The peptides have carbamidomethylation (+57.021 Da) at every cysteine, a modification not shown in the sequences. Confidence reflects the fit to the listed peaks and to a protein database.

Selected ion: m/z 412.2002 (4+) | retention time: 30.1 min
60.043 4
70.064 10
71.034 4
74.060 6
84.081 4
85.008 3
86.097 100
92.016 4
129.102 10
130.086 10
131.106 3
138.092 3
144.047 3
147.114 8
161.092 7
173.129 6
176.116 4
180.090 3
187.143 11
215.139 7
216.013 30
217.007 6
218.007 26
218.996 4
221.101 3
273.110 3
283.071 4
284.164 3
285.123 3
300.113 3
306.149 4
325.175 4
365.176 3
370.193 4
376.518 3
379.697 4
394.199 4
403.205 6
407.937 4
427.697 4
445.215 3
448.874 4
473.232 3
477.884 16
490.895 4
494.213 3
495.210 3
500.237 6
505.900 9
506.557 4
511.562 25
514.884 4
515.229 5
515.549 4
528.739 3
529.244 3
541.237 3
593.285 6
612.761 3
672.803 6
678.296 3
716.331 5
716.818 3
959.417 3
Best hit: LTSCKPSDFHYYK
P(correct): 0.99
Elemental formula: C75H108N18O22S
Precursor error: +6.7 ppm
Intensity explained: 54%
Bonds covered: 8 of 12
Measured neutral mass: 1644.772 Da
Order not shown by the fragments: C4-K5, S7-D8, F9-H10
Fragment matches:
147.114  y1
74.060  y1++
473.232  y3
959.417  y7
528.739  y8++
672.803  y10++
448.874  y10+++
716.331  y11++
477.884  y11+++
511.562  y12+++
215.139  b2
445.215  b8++
129.102  y1-H2O
130.086  y1-NH3
427.697  y6-H2O++
284.164  b3-H2O
187.143  a2
407.937  p-NH3++++
60.043  imm(S)
70.064  imm(P)
84.081  imm(K-NH3)
86.097  imm(L/I)
529.244  y8++ 13C

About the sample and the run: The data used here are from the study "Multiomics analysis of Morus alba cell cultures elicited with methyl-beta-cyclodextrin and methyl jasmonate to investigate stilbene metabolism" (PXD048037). Source organism: Morus alba. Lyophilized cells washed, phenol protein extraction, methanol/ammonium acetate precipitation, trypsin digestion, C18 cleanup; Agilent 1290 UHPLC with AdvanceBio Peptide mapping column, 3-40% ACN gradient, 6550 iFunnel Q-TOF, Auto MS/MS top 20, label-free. The sample: material: suspension culture cells; extract: total protein, phenol extraction, tryptic digest; time: 24 h. Proteins were cut into peptides with trypsin. These are CID spectra acquired on 6550 iFunnel Q-TOF LC/MS.